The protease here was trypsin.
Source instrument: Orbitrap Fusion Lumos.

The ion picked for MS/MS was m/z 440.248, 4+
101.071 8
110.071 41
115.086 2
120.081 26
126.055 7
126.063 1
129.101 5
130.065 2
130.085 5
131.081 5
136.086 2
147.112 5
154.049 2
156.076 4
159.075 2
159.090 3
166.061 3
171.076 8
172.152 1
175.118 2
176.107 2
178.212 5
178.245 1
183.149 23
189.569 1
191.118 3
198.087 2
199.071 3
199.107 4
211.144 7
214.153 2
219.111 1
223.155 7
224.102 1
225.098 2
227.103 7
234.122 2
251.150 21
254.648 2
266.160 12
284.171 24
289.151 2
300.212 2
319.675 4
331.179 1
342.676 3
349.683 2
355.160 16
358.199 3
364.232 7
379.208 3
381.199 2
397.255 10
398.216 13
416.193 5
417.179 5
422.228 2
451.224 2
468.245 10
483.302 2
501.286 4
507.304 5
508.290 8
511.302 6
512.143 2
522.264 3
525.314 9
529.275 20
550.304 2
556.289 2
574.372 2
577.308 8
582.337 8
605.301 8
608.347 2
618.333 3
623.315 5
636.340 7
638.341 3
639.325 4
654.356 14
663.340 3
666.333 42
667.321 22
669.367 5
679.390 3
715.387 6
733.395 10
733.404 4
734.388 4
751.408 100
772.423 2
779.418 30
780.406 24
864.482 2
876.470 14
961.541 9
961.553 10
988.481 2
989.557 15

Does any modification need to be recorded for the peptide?
No modifications to list.

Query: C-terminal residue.
Lysine, K.

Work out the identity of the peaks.
a1+ = 101.071, immonium H = 110.071, immonium F = 120.081, y1-H2O+ = 129.101, y1-NH3+ = 130.085, internal SA-CO = 131.081, y1+ = 147.112, internal SA = 159.075, internal LP-CO = 183.149, internal AF-CO = 191.118, b2-H2O+ = 198.087, b2-NH3+ = 199.071, internal PE-CO = 199.107, internal LP = 211.144, internal AF = 219.111, internal LH-CO = 223.155, internal PE = 227.103, internal LH = 251.150, y4-NH3++ = 254.648, y2-H2O+ = 266.160, y2+ = 284.171, b6++ = 342.676, internal PEQ = 355.160, internal LHL = 364.232, internal QIH = 379.208, y3+ = 397.255, internal FLH = 398.216, b4-H2O+ = 416.193, b4-NH3+ = 417.179, internal LPEQ = 468.245, y4-H2O+ = 507.304, y4-NH3+ = 508.290, internal FLHL = 511.302, y4+ = 525.314, b5-H2O+ = 529.275, internal PEQIH = 605.301, y5-H2O+ = 636.340, y5+ = 654.356, b6-H2O+ = 666.333, b6-NH3+ = 667.321, y6-H2O+ = 733.395, y6-NH3+ = 734.388, y6+ = 751.408, b7-H2O+ = 779.418, b7-NH3+ = 780.406, b8-H2O+ = 876.470, y8+ = 961.541, b9-H2O+ = 989.557

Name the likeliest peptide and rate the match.
QSAFLHLPLPEQIHK
P(correct): 0.99

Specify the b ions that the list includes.
b6.

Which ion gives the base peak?
Ion: y6+. m/z: 751.408. Corresponds to the last 6 residues (PEQIHK), charge 1+.

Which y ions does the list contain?
y1, y2, y3, y4, y5, y6 and y8.